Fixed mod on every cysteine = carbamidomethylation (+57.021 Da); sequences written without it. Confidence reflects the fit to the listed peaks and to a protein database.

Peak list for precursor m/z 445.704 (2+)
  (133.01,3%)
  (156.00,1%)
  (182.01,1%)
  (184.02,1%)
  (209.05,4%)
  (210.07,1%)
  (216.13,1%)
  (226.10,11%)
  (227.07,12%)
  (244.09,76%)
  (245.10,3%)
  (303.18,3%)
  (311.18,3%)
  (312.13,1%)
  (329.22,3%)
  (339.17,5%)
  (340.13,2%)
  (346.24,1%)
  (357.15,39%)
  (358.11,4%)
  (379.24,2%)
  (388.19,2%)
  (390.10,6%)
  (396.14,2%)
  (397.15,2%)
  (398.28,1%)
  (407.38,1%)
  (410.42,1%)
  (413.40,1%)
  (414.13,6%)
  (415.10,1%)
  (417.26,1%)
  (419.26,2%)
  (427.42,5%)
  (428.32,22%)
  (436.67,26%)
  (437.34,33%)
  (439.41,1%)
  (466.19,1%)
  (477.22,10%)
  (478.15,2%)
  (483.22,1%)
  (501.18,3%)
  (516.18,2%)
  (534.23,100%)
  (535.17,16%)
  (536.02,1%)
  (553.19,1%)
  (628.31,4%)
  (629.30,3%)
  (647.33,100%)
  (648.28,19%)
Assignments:
mz,ion
303.18,y2
390.10,y3
477.22,y4
534.23,y5
647.33,y6
388.19,y7++
244.09,b2
357.15,b3
414.13,b4
501.18,b5
516.18,y5-H2O
226.10,b2-H2O
227.07,b2-NH3
339.17,b3-H2O
396.14,b4-H2O
397.15,b4-NH3
329.22,a3
436.67,p-H2O++
358.11,b3 M+1
415.10,b4 M+1
478.15,y4 M+1
535.17,y5 M+1
648.28,y6 M+1
Candidate: DQLGSSFH
Estimated confidence: 60%
Other possibilities: NELGSSFH (40%)
More than one sequence is compatible with the scan.
Measured neutral mass: 889.393 Da

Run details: Conditions of this sample: run type: standard; material: synthetic tryptic peptide pool. The peptide ions were fragmented by CID; the mass spectrometer was Orbitrap Fusion ETD. Low-resolution MS/MS; allow 0.5 m/z on fragment masses. Origin: chemical peptide synthesis.